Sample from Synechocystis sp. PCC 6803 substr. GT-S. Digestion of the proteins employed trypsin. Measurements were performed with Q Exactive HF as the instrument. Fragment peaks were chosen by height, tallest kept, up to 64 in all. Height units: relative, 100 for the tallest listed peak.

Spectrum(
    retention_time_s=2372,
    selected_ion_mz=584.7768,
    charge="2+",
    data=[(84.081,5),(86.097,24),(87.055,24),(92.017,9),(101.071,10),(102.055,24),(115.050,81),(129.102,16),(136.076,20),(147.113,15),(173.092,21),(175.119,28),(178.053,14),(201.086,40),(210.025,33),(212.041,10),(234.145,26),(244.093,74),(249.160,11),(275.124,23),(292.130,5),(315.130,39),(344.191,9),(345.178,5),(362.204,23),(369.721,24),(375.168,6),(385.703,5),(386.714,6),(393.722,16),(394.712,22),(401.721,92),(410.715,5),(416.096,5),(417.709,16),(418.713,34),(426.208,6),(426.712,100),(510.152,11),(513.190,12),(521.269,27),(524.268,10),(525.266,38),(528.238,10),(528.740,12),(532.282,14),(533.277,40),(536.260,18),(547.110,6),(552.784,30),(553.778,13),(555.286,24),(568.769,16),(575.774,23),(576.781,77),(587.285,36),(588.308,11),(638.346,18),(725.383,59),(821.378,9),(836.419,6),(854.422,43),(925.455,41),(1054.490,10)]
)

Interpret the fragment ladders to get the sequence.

Precursor m/z 584.7768, charge 2+, neutral mass 1167.539 Da.

Beginning at water plus a proton (19.018), read the y ions from the C-terminus:
y1 147.113: +128.095 = K
y2 234.145: +87.032 = S
y3 362.204: +128.059 = Q
y4 525.266: +163.062 = Y
y5 638.346: +113.080 = L/I
y6 725.383: +87.037 = S
y7 854.422: +129.039 = E
y8 925.455: +71.033 = A
End of the y ladder to MH+: 243.09 = a gap that could be D + Q, or E + N, or G + W

In the b series, reading runs from the N-terminus and begins at a proton (1.007):
b ion 115.050: +114.043 = possibly N, or G + G
b ion 244.093: +129.043 = E
b ion 315.130: +71.037 = A

From these steps alone: <114.043>EAESLYQSK. Each L may be isoleucine.

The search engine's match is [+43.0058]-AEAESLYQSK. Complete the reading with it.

- [+43.0058]-A: calculated 114.043, observed 114.043
Total: 1167.541 Da calculated, 1167.539 Da from the precursor.

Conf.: 85%
What each peak is: immonium K-NH3 at 84.08, immonium L/I at 86.10, a1 at 87.06, immonium Q at 101.07, immonium E at 102.06, b1 at 115.05, y1-H2O at 129.10, immonium Y at 136.08, y1 at 147.11, EA-CO internal at 173.09, EA internal at 201.09, y2 at 234.15, b2 at 244.09, YQ internal at 292.13, b3 at 315.13, y3-H2O at 344.19, y3-NH3 at 345.18, y3 at 362.20, y7-H2O 2+ at 418.71, b5-H2O at 513.19, y4 at 525.27, p-H2O 2+ at 575.77, y5 at 638.35, y6 at 725.38, y7-H2O at 836.42, y7 at 854.42, y8 at 925.46